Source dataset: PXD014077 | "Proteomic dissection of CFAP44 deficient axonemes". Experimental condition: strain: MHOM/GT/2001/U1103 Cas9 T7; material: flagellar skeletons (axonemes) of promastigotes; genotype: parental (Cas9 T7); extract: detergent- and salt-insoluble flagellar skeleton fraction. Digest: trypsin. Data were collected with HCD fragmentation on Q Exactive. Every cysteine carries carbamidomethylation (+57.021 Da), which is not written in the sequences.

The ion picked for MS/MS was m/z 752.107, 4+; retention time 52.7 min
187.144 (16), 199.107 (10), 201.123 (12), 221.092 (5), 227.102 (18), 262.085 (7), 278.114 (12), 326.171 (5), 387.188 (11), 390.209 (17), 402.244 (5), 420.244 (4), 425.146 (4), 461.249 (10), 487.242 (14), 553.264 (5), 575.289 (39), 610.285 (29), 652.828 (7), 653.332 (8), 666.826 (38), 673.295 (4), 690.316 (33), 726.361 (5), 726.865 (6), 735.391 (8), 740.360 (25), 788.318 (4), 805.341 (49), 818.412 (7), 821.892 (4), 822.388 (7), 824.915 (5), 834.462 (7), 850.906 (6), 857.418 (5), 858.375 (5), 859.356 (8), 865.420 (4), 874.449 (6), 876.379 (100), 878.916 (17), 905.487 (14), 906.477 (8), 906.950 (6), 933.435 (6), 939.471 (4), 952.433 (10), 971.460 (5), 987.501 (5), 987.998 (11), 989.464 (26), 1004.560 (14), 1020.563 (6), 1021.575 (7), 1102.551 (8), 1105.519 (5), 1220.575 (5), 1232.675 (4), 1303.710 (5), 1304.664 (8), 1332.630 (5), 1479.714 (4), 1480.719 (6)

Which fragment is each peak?
390.209 = y4, 461.249 = y5, 575.289 = y6, 690.316 = y7, 805.341 = y8, 876.379 = y9, 989.464 = y10, 1102.551 = y11, 487.242 = b4, 818.412 = b7, 933.435 = b8, 1105.519 = b10, 553.264 = b10^2, 610.285 = b11^2, 666.826 = b12^2, 1479.714 = b13, 740.360 = b13^2, 821.892 = b14^2, 878.916 = b16^2, 952.433 = b17^2, 673.295 = y7-NH3, 788.318 = y8-NH3, 858.375 = y9-H2O, 859.356 = y9-NH3, 971.460 = y10-H2O, 221.092 = int YG, 262.085 = int GGM(+15.99), 278.114 = int YGG, 425.146 = int YGGM(+15.99), 822.388 = b14^2+i, 1480.719 = b13+i

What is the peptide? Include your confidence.
GLCRPPHDTANLFYGGM(+15.99)LLADDNAGSAR [0.99]

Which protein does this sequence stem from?
Flagellum targeting protein kharon1 (LMXM_36_5850, E9AU20), residues 338 to 365.